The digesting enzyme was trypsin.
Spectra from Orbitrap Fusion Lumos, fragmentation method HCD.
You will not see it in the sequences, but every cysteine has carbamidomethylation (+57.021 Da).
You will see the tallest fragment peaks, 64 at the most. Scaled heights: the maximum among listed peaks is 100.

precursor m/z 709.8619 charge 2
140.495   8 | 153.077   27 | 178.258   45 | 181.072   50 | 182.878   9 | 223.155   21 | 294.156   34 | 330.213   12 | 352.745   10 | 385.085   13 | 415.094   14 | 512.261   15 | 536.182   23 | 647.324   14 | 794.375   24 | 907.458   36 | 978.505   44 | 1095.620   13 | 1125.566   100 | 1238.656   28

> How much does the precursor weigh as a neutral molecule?
1417.709 Da, where the mass equals 2 times (m/z − 1.00728).

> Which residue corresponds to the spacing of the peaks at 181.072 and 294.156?
That is a gap of 113.084, so it matches leucine or isoleucine (L/I) (residue mass 113.084).

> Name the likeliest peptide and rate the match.
#1 [Carbamyl]-HIFALFNTEQR - 90%

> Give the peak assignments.
mz,ion
153.077,a1
181.072,b1
294.156,b2
512.261,b4
794.375,y6
907.458,y7
978.505,y8
1125.566,y9
1238.656,y10

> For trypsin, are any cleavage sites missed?
Zero missed sites.